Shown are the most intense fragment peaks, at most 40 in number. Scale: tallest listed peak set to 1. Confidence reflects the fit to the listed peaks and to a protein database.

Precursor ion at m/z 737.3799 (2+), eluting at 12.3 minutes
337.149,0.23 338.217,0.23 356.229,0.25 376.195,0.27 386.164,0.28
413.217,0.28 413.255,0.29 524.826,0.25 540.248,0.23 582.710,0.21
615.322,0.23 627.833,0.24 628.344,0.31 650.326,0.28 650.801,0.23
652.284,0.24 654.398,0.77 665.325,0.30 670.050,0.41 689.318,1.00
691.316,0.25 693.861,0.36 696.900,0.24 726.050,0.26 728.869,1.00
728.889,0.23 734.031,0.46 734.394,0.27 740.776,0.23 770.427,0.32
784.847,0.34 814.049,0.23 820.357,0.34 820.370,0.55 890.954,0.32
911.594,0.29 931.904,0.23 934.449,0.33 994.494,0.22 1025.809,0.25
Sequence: KLNGQLMPSERNS
Probability: 99%
Molecular formula: C60H104N20O21S; Precursor mass error: +3.2 ppm; Residues whose order the peaks leave open: K1-N3, Q5-L6, P8-E10, N12-S13
Fragment assignments: 376.195 is y3, 689.318 is y6, 820.357 is y7, 356.229 is b3, 413.255 is b4, 654.398 is b6, 627.833 is b11^2, 338.217 is b3-18, 728.869 is prec-17^2, 413.217 is internal LNGQ

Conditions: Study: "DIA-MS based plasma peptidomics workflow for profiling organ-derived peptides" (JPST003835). The sample was sourced from Mus musculus. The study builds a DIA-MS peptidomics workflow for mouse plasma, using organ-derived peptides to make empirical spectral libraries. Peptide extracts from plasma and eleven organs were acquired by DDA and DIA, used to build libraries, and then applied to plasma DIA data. Recorded for this sample: material: hippocampus; extract: endogenous peptide extract. The peptides were measured without protease digestion. Instrument | timsTOF HT.